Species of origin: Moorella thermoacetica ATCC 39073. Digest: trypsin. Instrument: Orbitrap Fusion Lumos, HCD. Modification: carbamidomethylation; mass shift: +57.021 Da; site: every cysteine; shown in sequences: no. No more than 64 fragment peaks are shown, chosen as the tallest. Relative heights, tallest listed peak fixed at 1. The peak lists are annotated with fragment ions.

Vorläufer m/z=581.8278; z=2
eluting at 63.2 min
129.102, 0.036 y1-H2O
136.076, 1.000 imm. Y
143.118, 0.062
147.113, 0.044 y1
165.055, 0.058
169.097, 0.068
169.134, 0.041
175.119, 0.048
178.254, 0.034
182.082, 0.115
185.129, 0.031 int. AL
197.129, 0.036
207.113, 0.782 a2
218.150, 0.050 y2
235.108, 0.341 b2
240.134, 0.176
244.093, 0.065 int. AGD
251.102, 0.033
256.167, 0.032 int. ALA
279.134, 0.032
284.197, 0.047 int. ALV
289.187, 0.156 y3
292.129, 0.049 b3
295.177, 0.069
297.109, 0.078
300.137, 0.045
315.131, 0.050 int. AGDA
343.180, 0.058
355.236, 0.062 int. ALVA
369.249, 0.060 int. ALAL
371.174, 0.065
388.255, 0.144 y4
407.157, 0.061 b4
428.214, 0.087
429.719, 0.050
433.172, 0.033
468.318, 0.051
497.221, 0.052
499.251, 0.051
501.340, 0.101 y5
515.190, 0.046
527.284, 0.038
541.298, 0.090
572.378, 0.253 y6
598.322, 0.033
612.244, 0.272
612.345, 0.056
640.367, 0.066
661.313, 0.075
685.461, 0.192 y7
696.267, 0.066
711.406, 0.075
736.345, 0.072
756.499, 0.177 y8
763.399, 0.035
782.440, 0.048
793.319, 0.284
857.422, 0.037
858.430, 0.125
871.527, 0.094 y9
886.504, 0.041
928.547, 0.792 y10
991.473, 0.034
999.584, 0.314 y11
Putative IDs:
* YAGDALALVAAK, very strong
Modifications: none; Monoisotopic mass: 1161.6394 Da; Precursor error: +1.4 ppm; Matched intensity: 63%; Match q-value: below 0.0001; Neutral mass: 1161.641 Da
Further peaks fit a co-eluting peptide: APAMPPGGGMDY, charge 2, m/z 582.25; its peaks: 169.10 is b2, 182.08 is y1, 240.13 is b3, 297.11 is y2, 371.17 is b4, 696.27 is y7, 736.35 is b9, 793.32 is y8